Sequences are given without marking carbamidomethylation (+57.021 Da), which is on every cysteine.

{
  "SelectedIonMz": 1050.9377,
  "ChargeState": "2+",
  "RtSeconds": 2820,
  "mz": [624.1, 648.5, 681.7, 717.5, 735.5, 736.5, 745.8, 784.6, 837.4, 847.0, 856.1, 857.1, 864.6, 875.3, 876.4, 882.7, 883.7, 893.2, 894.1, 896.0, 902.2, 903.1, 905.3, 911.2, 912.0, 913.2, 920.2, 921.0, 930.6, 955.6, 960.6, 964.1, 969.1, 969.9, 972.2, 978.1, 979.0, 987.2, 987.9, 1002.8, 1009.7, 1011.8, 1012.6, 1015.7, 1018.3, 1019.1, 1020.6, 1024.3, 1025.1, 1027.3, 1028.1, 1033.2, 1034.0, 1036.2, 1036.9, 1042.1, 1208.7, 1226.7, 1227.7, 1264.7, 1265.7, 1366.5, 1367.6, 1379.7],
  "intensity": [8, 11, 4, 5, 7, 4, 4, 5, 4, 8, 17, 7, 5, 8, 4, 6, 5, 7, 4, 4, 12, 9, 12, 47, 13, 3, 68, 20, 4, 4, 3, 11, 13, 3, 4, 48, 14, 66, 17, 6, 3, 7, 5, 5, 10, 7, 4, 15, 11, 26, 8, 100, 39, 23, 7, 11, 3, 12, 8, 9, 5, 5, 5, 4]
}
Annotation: 648.5 y6, 735.5 y7, 882.7 y8, 1226.7 y12, 1379.7 y13, 920.2 y17++, 875.3 b7, 1033.2 b9, 1366.5 b12, 717.5 y7-H2O, 864.6 y8-H2O, 1208.7 y12-H2O, 911.2 y17-H2O++, 1042.1 prec-H2O++, 736.5 y7 isotope, 1227.7 y12 isotope, 1367.6 b12 isotope
Possible identities:
* FDSNEEDSASVFSPSFGLK plus a calcium ion in place of two protons (+37.947 Da), site not determined 0.40
* none of these 0.60
Precursor neutral mass: 2099.861 Da

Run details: organism=Homo sapiens. The peptides come from proteins digested with trypsin. The data were collected using CID fragmentation. Expect fragment mass errors of up to 0.5 m/z.